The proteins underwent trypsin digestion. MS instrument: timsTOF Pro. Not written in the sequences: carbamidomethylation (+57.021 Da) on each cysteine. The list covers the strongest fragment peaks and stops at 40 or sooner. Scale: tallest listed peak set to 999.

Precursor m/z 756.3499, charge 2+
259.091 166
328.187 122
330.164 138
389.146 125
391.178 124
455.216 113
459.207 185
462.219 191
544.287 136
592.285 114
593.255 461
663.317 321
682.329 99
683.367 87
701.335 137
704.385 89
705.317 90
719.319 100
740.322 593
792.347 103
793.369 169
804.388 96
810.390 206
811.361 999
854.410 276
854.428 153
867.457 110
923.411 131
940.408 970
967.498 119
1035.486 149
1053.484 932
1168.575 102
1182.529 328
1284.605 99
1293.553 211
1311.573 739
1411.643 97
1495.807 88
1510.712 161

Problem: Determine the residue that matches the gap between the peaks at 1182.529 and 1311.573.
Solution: Here the gap is 129.044, a match for glutamate (E) with its residue mass of 129.043.

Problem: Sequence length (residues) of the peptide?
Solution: The peptide has 13 residues.

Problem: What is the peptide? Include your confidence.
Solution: TVEEIEAFMADEK (0.99)

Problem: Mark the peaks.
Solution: 811.361: y7; 940.408: y8; 1053.484: y9; 1311.573: y11; 740.322: y6; 593.255: y5; 1182.529: y10; 1293.553: y11-H2O; 462.219: y4; 459.207: b4; 259.091: int EE; 1035.486: y9-H2O; 330.164: b3; 701.335: b6; 391.178: y3

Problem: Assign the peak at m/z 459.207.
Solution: That peak, m/z 459.207, is b4: the first 4 residues (TVEE), charge 1+.